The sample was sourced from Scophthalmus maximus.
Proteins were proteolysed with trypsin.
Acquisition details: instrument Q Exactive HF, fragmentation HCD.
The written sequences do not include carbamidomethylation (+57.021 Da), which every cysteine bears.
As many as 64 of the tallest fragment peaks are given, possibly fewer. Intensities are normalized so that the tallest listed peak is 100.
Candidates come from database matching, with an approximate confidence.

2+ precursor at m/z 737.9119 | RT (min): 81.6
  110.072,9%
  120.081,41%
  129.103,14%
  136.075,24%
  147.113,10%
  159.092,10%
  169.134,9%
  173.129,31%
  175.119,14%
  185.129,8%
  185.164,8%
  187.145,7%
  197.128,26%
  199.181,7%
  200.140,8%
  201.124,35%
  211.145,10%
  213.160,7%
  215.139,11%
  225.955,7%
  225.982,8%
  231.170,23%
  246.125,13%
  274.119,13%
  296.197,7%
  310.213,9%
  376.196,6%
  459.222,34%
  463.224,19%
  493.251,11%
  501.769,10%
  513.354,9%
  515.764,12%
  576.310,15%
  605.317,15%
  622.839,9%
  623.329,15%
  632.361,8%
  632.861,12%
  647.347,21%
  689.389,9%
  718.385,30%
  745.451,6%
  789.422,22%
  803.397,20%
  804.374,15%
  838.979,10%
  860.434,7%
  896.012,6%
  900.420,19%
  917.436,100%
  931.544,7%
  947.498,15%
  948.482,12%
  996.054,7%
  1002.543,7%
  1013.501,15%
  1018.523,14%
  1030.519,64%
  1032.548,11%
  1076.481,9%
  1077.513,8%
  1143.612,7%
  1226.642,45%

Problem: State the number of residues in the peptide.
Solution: The peptide is 13 residues long.

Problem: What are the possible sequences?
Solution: {"IPVDTYNNILTVL": "almost certain, 99%"}

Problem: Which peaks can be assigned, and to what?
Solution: y(2) +VL at 231.170, b(2) +IP at 211.145, b(3) +V at 310.213, b(7) at 803.397, b(8) +N at 917.436, b(9) +I at 1030.519, b(10) +L at 1143.612, y(2)-H2O at 213.160, b(9)-NH3 at 1013.501, b(11)-H2O at 1226.642, imm(Y) at 136.075

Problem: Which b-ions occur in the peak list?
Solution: b2, b3, b7, b8, b9 and b10.

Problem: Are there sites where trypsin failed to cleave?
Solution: No.

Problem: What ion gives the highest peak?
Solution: m/z 917.436 is labelled b(8), which refers to the first 8 residues (IPVDTYNN), charge 1+.

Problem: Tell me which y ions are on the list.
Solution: y2.